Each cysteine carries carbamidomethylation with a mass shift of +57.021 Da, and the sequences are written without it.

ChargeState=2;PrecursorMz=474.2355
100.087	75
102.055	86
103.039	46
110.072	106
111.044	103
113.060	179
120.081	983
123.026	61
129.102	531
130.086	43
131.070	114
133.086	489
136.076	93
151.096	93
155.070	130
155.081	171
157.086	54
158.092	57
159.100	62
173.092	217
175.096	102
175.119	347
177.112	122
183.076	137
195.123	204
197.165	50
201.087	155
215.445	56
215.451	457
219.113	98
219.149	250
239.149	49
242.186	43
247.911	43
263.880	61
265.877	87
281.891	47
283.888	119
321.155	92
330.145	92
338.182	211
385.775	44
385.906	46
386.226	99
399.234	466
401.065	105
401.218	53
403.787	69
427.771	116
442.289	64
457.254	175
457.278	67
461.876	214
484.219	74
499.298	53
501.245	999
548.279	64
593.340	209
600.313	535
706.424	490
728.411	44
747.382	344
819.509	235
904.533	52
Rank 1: EAFVYYR, probability 0.99
Monoisotopic mass: 946.4549 Da
Precursor mass error: +1.7 ppm
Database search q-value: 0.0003
Source protein: Photosystem I assembly protein Ycf3 (ycf3, P74063)
Observed mass: 946.456 Da
Order taken from the database: E1-A2
Ion assignments: 102.055 a(1), 120.081 imm(F), 136.076 imm(Y), 158.092 y(1)-NH3, 173.092 a(2), 175.119 y(1), 183.076 b(2)-H2O, 201.087 b(2), 321.155 y(2)-NH3, 330.145 b(3)-H2O, 338.182 y(2), 484.219 y(3)-NH3, 501.245 y(3), 600.313 y(4), 747.382 y(5)

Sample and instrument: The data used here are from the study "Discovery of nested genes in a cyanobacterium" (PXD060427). The sample under study is from Synechocystis sp. PCC 6803. Conditions of this sample: strain: PCC 6803; material: cells; genotype: wild type with plasmid pVZ322S expressing Slr1079-3xFLAG; treatment: bait: Slr1079-3xFLAG; time: 24 h after rhamnose induction; medium: CD medium (high-density cultivation); extract: anti-FLAG co-immunoprecipitation eluate. Cleavage enzyme: trypsin. Measured on Q Exactive HF. The software merged each recognised isotope cluster into one peak at charge 1.